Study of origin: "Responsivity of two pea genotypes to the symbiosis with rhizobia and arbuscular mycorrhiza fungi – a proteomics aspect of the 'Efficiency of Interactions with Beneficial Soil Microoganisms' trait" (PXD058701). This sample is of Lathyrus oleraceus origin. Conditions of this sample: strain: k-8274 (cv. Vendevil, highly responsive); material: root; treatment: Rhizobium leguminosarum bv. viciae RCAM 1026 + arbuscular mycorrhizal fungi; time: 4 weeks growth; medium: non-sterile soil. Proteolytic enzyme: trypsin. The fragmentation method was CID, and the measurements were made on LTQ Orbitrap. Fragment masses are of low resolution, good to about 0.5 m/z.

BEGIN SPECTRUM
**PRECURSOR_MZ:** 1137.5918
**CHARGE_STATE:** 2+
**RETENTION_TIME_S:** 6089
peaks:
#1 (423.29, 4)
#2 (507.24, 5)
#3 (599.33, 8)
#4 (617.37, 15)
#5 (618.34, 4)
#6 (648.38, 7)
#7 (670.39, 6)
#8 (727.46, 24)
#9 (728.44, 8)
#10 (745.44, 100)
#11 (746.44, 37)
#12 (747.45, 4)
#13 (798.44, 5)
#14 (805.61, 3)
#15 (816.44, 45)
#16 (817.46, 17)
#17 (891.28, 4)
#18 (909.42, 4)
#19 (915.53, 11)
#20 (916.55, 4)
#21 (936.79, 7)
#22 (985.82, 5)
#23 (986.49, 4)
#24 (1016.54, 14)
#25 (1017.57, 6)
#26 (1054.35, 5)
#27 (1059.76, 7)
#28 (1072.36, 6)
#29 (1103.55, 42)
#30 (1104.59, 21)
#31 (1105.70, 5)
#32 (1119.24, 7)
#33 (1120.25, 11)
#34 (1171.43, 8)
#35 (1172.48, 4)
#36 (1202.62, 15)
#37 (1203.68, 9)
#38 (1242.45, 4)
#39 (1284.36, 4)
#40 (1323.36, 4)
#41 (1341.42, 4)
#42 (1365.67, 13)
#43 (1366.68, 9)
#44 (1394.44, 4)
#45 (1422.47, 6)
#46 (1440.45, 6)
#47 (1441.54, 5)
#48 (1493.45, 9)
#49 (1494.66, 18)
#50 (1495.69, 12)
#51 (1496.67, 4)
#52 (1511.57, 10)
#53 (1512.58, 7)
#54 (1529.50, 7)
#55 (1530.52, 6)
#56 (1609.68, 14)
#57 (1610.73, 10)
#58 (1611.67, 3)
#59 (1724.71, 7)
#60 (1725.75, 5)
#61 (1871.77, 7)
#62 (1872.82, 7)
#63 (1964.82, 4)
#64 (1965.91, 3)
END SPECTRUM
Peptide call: GVFVFDDEYVSTVAPPKLYK (prob. 99%)
Monoisotopic mass: 2273.1620 Da | Precursor mass error: +3.1 ppm | Intensity explained: 78% | Bonds covered: 14 of 19 | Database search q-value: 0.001
Peaks accounted for: y3 (423.29); y5 (648.38); y6 (745.44); y7 (816.44); y8 (915.53); y9 (1016.54); y10 (1103.55); y11 (1202.62); y12 (1365.67); y13 (1494.66); y14 (1609.68); y15 (1724.71); y16 (1871.77); b8 (909.42); b9 (1072.36); b10 (1171.43); b14 (1529.50); b18 (1964.82); y6-H2O (727.46); y7-H2O (798.44); b8-H2O (891.28); b9-H2O (1054.35); b12-H2O (1341.42); b14-H2O (1511.57); y6 isotope (746.44); y7 isotope (817.46); y8 isotope (916.55); y9 isotope (1017.57); y10 isotope (1104.59); b10 isotope (1172.48); y11 isotope (1203.68); y12 isotope (1366.68); y13 isotope (1495.69); b14-H2O isotope (1512.58); b14 isotope (1530.52); y14 isotope (1610.73); y15 isotope (1725.75); y16 isotope (1872.82); b18 isotope (1965.91)